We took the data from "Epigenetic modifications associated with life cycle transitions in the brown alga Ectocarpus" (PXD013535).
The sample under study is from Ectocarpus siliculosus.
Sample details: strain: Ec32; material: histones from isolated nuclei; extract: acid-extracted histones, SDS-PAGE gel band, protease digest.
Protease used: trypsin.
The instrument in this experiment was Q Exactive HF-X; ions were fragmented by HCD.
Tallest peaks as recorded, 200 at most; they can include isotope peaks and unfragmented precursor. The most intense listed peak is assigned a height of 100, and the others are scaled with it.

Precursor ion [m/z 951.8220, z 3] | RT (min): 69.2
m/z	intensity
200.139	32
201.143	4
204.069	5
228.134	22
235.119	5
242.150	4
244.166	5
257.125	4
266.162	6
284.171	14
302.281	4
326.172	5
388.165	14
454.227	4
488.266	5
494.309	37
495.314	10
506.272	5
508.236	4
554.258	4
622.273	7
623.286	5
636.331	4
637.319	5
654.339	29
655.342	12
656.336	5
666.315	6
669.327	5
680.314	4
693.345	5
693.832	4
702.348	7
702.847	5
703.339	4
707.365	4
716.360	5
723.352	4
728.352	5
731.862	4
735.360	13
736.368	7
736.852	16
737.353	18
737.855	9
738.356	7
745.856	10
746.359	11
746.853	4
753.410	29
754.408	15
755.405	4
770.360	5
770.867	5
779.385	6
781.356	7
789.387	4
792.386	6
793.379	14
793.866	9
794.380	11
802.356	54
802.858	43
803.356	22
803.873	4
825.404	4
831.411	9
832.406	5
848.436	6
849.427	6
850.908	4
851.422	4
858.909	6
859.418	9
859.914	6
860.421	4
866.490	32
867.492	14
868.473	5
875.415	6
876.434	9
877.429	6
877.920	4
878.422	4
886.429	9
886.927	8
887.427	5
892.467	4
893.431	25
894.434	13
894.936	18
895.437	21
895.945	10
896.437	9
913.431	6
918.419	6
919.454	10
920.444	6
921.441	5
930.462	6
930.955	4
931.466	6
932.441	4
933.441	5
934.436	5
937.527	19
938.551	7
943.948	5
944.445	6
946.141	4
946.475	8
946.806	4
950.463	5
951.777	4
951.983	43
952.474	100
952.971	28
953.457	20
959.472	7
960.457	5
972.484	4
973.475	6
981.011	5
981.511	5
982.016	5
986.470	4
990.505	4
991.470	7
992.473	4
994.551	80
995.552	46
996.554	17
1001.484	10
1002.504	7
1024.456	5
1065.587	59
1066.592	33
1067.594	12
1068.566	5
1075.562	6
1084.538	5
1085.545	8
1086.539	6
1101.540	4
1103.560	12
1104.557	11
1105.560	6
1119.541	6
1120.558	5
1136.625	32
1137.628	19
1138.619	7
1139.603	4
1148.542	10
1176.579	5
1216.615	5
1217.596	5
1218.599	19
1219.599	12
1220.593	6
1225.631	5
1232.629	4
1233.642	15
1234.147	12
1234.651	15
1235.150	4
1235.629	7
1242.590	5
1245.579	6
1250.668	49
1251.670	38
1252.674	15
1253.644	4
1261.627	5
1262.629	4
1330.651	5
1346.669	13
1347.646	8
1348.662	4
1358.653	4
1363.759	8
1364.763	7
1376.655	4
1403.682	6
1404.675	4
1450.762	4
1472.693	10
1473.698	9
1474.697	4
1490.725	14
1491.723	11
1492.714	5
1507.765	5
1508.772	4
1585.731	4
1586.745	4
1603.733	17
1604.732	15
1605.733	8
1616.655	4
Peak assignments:
| m/z | ion |
|---|---|
| 994.55 | y9 |
| 1065.59 | y10 |
| 1250.67 | y12 |
| 995.55 | y9 13C |
| 1251.67 | y12 13C |
| 494.31 | y4 |
| 1066.59 | y10 13C |
| 1136.63 | y11 |
| 866.49 | y7 |
| 200.14 | a2 |
| 753.41 | y6 |
| 654.34 | y5 |
| 893.43 | b8 |
| 228.13 | b2 |
| 895.44 | b17^2+ 13C |
| 1218.60 | b11 |
| 1137.63 | y11 13C |
| 937.53 | y8 |
| 737.35 | b14-NH3^2+ |
| 894.94 | b17^2+ |
| 996.55 | y9 13C2 |
| 736.85 | b14-H2O^2+ |
| 754.41 | y6 13C |
| 1233.64 | y24^2+ |
| 1234.65 | y24^2+ 13C2 |
| 1252.67 | y12 13C2 |
| 867.49 | y7 13C |
| 388.17 | b3 |
| 1490.73 | b14 |
| 284.17 | y2 |
| 735.36 | b6 |
| 894.43 | b8 13C |
| 1346.67 | b12 |
| 1234.15 | y24^2+ 13C |
| 1103.56 | b10 |
| 655.34 | y5 13C |
| 1219.60 | b11 13C |
| 1067.59 | y10 13C2 |
| 746.36 | b14^2+ 13C |
| 1104.56 | b10 13C |
| 1491.72 | b14 13C |
| 745.86 | b14^2+ |
| 895.95 | b17^2+ 13C2 |
| 495.31 | y4 13C |
| 1472.69 | b14-H2O |
| 737.86 | b14-NH3^2+ 13C |
| 1473.70 | b14-H2O 13C |
| 859.42 | b16^2+ |
| 886.43 | b17-NH3^2+ |
| 1085.55 | b10-H2O |
| 886.93 | b17-NH3^2+ 13C |
| 946.48 | parent-NH3^3+ 13C |
| 1363.76 | y13 |
| 622.27 | b5 |
| 1364.76 | y13 13C |
| 736.37 | b6 13C |
| 738.36 | b14-NH3^2+ 13C2 |
| 702.35 | b13^2+ |
| 266.16 | y2-H2O |
| 875.42 | b8-H2O |
| 1403.68 | b13 |
| 930.46 | b18^2+ |
| 1105.56 | b10 13C2 |
| 1220.59 | b11 13C2 |
| 859.91 | b16^2+ 13C |
| 1086.54 | b10-H2O 13C |
| 792.39 | b7 |
| 235.12 | int. PH |
| 982.02 | y19^2+ 13C2 |
| 981.01 | y19^2+ |
| 506.27 | int. PHLGT |
| 326.17 | int. PLD |
| 702.85 | b13^2+ 13C |
| 981.51 | y19^2+ 13C |
| 637.32 | y5-NH3 |
| 887.43 | b17-NH3^2+ 13C2 |
| 693.35 | b13-H2O^2+ |
| 1492.71 | b14 13C2 |
| 508.24 | int. IC[+57.0215]PH |
| 707.37 | a6 |
| 1586.75 | b15-NH3 |
| 860.42 | b16^2+ 13C2 |
| 1450.76 | y14 |
| 946.81 | parent-NH3^3+ 13C2 |
| 755.41 | y6 13C2 |
| 850.91 | b16-NH3^2+ |
| 257.13 | int. NAA |
| 1474.70 | b14-H2O 13C2 |
| 454.23 | int. PLDQ |
| 972.48 | b9-H2O |
| 201.14 | a2 13C |
| 1404.68 | b13 13C |
| 1235.15 | y24^2+ 13C3 |
| 242.15 | int. GAL |
| 946.14 | parent-NH3^3+ |
| 693.83 | b13-NH3^2+ |
Proposed sequence: NIC[+57.0215]PHLGTPLDQGSINAAGALVC[+57.0215]PLHK
Assignment confidence: 0.99
Not ruled out: none
Calculated mass: 2852.4426 Da
Intensity explained: 59%
Backbone bonds with an ion: 21 of 26
Organism: Ectocarpus siliculosus
Specificity: one end was not made by the enzyme